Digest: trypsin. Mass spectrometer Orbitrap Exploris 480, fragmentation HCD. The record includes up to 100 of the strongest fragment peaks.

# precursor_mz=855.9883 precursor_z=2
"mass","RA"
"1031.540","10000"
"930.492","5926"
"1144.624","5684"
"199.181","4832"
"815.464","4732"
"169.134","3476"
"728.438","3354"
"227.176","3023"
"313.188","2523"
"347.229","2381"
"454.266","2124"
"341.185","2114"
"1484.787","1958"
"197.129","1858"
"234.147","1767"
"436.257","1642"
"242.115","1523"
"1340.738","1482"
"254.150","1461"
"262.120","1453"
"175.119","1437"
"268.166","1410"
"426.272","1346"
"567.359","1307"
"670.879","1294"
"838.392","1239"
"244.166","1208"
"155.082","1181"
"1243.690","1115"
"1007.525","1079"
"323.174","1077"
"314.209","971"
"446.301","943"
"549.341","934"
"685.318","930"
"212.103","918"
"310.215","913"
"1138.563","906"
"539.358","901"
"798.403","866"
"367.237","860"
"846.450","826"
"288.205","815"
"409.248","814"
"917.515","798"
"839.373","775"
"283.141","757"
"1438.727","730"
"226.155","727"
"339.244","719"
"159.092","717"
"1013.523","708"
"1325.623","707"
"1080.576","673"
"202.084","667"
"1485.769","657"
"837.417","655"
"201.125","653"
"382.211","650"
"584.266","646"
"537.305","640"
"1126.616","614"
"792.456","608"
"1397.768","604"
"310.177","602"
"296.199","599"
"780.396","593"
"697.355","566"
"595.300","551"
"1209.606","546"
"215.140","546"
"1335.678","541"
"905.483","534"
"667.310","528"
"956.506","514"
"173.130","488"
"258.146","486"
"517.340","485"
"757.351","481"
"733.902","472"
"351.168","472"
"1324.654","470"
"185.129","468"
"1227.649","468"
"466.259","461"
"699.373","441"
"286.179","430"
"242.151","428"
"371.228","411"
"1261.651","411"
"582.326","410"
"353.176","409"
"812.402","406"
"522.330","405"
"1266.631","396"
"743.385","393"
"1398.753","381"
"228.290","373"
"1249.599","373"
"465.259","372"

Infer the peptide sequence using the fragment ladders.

Precursor at m/z 855.9883 and 2+, hence neutral mass 1709.962 Da.

y-ion series, C-terminus onward, starting at 19.018 (water plus a proton):
y2 234.147: +215.129 = tentatively K + S, order unknown
y3 347.229: +113.082 = L/I
y4 446.301: +99.072 = V
y5 517.340: +71.039 = A
y7 728.438: +211.098 = tentatively N + P, order unknown
y8 815.464: +87.026 = S
y9 930.492: +115.028 = a mass that would fit D
y10 1031.540: +101.048 = T
y11 1144.624: +113.084 = L/I
y12 1243.690: +99.066 = V
y13 1340.738: +97.048 = P
y14 1397.768: +57.030 = G
y15 1484.787: +87.019 = S
From the final y ion to the full peptide (MH+): 226.18 = a mass that would fit L/I + L/I

b series, N-terminal residue first, counted from a proton (1.007):
b2 227.176: +226.169 = a mass that would fit L/I + L/I
b3 314.209: +87.033 = S
b4 371.228: +57.019 = G
b6 567.359: +196.131 = tentatively P + V, order unknown

From these steps alone: (226.169 Da)SGPVLT(115.028 Da)S(211.098 Da)AVL(215.129 Da). L = Leu or Ile.

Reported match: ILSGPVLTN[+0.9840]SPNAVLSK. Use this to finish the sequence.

IL accounts for the 226.169 gap (calc. 226.168).
N[+0.9840] accounts for the 115.028 gap (calc. 115.027).
PN accounts for the 211.098 gap (calc. 211.096).
SK accounts for the 215.129 gap (calc. 215.127).
Total: 1709.956 Da calculated, 1709.962 Da from the precursor.

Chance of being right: 99%
Peaks accounted for: 155.082 is internal-GP; 169.134 is internal-PV-CO; 173.130 is internal-LS-CO; 197.129 is internal-PV; 199.181 is a2; 201.125 is internal-LS; 212.103 is internal-PN; 215.140 is internal-LT; 227.176 is b2; 234.147 is y2; 242.115 is internal-SGP; 254.150 is internal-GPV; 258.146 is internal-LSG; 283.141 is internal-PNA; 296.199 is b3-H2O; 310.215 is internal-PVL; 314.209 is b3; 341.185 is internal-SGPV; 347.229 is y3; 367.237 is internal-GPVL; 371.228 is b4; 382.211 is internal-PNAV; 446.301 is y4; 517.340 is y5; 539.358 is a6; 549.341 is b6-H2O; 567.359 is b6; 582.326 is internal-PNAVLS; 670.879 is y13 2+; 699.373 is y14 2+; 728.438 is y7; 733.902 is y15-H2O 2+; 815.464 is y8; 930.492 is y9; 1013.523 is y10-H2O; 1031.540 is y10; 1080.576 is b11; 1126.616 is y11-H2O; 1144.624 is y11; 1243.690 is y12; 1340.738 is y13; 1397.768 is y14; 1484.787 is y15